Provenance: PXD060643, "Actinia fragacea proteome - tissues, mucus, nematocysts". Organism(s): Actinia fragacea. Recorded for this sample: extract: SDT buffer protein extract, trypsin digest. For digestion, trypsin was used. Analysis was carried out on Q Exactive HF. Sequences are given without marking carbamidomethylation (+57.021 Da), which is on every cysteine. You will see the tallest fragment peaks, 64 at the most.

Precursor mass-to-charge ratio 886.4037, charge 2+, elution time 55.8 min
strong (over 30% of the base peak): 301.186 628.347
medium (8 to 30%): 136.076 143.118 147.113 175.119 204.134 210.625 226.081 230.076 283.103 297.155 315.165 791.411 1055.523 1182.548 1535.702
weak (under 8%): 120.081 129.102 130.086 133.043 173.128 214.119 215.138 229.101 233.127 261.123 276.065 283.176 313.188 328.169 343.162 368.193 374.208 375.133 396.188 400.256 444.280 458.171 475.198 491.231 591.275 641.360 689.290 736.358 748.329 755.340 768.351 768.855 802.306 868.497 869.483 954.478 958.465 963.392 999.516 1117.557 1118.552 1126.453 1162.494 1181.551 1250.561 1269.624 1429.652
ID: GDGICDVTYYPMVPGK
Probability: 99%
PTMs: only the fixed ones; Molecular formula: C78H118N18O25S2; Monoisotopic mass: 1770.7957 Da; Error: -1.6 ppm; Share of listed intensity explained: 58%; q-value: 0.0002; Protein match: Filamin-A-like (LOC116305872, A0A6P8IWE9); Precursor neutral mass: 1770.793 Da; Order not fixed by the main ion series: G1-G3, D6-V7, P11-M12
Identified fragments:
mz,ion
301.186,y3
628.347,y6
1055.523,y9
136.076,imm. Y
315.165,a4
791.411,y7
230.076,b3
204.134,y2
147.113,y1
129.102,y1-H2O
328.169,PMV internal
1429.652,y12
375.133,CDV internal
133.043,imm. C(cam)
963.392,b9-H2O
343.162,b4
276.065,CD internal
954.478,y8
261.123,YP internal
491.231,YPMV internal
229.101,PM internal
400.256,y4
1269.624,y11
1126.453,b10-H2O
283.176,y3-H2O
233.127,YP-CO internal
130.086,y1-NH3